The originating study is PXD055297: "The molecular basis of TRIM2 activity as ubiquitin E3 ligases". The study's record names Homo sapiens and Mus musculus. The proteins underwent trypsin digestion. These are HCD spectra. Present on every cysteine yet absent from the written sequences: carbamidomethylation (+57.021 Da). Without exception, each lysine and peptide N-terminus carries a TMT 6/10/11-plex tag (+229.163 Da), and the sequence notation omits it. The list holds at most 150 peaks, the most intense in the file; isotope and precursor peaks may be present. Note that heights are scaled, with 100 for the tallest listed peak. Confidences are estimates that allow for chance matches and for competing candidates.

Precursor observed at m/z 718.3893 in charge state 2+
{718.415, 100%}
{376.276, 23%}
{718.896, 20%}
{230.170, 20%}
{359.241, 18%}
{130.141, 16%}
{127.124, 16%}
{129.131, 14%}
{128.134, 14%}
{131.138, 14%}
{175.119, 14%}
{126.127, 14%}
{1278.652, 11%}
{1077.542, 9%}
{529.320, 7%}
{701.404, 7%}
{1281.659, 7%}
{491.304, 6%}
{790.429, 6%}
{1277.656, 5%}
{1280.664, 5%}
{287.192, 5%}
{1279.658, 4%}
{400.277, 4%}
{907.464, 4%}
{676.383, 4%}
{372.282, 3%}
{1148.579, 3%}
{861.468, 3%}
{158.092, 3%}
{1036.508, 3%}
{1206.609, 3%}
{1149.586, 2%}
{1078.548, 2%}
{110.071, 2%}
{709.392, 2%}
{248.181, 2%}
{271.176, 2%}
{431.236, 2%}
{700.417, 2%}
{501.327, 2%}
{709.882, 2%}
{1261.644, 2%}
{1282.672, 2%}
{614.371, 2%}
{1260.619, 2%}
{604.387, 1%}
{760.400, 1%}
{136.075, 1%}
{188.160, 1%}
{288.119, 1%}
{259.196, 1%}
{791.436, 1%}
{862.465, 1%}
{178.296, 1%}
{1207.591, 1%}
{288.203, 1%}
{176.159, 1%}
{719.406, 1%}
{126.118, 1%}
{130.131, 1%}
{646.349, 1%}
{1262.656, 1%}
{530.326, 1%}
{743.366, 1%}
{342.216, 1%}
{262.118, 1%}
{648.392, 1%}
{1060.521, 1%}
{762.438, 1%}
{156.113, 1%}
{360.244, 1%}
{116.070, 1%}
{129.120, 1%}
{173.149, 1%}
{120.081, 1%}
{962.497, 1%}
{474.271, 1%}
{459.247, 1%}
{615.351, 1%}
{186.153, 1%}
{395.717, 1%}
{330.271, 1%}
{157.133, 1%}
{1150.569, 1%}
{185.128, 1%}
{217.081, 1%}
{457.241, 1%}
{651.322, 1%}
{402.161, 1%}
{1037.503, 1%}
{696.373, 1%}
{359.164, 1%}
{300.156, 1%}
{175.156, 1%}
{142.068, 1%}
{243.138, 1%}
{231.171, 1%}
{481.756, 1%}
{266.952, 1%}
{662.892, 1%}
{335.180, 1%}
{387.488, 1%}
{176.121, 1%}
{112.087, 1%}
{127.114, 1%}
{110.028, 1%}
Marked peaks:
- immonium R-17, 112.09
- immonium F, 120.08
- reporter ion, 126.12
- reporter ion, 126.13
- reporter ion, 127.12
- reporter ion, 128.13
- reporter ion, 129.13
- reporter ion, 130.13
- reporter ion, 130.14
- reporter ion, 131.14
- internal AL-28, 157.13
- y1-17, 158.09
- y1, 175.12
- y1 isotope, 176.12
- internal AL, 185.13
- internal TD, 217.08
- tag ion, 230.17
- tag ion isotope, 231.17
- a1, 259.20
- internal FN, 262.12
- y2-17, 271.18
- b1, 287.19
- internal ATD, 288.12
- y2, 288.20
- internal DAL, 300.16
- y3-17, 342.22
- y3, 359.24
- y3 isotope, 360.24
- a2, 372.28
- b2, 400.28
- internal NATD, 402.16
- y4-17, 457.24
- y4, 474.27
- a3, 501.33
- b3, 529.32
- b3 isotope, 530.33
- y6, 646.35
- a4, 648.39
- b4, 676.38
- prec-18^2+, 709.39
- prec-17^2+, 709.88
- y7-17, 743.37
- y7, 760.40
- a5, 762.44
- b5, 790.43
- b5 isotope, 791.44
- b6, 861.47
- b6 isotope, 862.47
- y8, 907.46
- y9, 1036.51
- y9 isotope, 1037.50
- b8-17, 1060.52
- b8, 1077.54
- b8 isotope, 1078.55
- b9, 1148.58
- b9 isotope, 1149.59
Best hit: GIEFNATDALR
P(correct): 99%
Other contenders: none found
PTMs: only the fixed ones; Matched intensity: 50%; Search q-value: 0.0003; Precursor neutral mass: 1434.764 Da; Cleavage: one end was not made by the enzyme; Residues the ladder does not order: none